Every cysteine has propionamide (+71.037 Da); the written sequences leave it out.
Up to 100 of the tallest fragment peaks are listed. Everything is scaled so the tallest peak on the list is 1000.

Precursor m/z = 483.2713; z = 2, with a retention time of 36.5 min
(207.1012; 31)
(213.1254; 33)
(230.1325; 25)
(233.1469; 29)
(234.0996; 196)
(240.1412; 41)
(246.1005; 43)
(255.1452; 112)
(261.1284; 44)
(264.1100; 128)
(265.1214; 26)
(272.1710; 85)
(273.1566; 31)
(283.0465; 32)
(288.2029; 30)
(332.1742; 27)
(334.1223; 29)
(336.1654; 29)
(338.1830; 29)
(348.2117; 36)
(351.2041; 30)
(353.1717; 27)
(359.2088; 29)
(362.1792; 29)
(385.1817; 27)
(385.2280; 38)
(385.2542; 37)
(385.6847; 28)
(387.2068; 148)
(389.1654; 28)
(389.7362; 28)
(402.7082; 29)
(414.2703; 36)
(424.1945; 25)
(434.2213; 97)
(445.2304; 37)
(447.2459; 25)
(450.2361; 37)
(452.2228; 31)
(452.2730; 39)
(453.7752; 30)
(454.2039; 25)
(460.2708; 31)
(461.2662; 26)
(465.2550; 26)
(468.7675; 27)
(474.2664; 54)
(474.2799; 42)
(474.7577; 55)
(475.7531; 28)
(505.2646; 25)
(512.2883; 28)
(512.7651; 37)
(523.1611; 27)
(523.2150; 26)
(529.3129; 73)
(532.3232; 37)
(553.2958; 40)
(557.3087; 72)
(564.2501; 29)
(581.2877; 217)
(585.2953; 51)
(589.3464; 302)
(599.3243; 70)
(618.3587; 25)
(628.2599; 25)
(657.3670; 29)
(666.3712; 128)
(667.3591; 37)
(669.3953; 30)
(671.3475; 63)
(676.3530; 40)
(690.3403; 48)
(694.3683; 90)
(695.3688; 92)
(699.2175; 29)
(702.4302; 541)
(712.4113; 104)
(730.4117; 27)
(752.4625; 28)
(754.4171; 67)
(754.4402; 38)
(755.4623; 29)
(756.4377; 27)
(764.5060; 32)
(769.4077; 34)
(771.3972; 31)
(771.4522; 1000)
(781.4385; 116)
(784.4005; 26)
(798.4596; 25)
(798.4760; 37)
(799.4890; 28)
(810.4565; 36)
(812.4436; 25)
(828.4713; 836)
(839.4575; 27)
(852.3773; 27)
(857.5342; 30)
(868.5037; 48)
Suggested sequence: HGS[Dehydrated]LGFLPR
Conf.: 90%
PTMs: dehydration on S3; Chemical formula: C45H68N14O10; Monoisotopic mass: 964.5243 Da; Error: +3.9 ppm; Share of listed intensity explained: 57%; From protein: Large ribosomal subunit protein uL3 (RPL3, P39023); Measured neutral mass: 964.528 Da; Residues the ladder does not order: P8-R9
Annotation:
272.1710 y2
385.2542 y3
532.3232 y4
589.3464 y5
702.4302 y6
771.4522 y7
828.4713 y8
264.1100 b3
434.2213 b5
581.2877 b6
694.3683 b7
255.1452 y2-17
754.4171 y7-17
810.4565 y8-18
246.1005 b3-18
676.3530 b7-18
387.2068 b8-18^2+
666.3712 a7
474.2664 precursor-18^2+
474.7577 precursor-17^2+

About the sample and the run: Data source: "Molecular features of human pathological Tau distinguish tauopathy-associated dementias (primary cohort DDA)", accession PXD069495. The sample material stems from Homo sapiens. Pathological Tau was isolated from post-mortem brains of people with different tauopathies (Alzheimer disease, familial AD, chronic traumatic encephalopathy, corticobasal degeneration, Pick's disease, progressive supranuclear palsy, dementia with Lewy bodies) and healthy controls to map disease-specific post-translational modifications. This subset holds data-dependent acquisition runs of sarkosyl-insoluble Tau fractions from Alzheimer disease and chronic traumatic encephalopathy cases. Conditions of this sample: material: cerebral cortex; clinical group: chronic traumatic encephalopathy; extract: sarkosyl-insoluble fraction. The digesting enzyme was trypsin. The mass spectrometer used for acquisition was timsTOF Pro.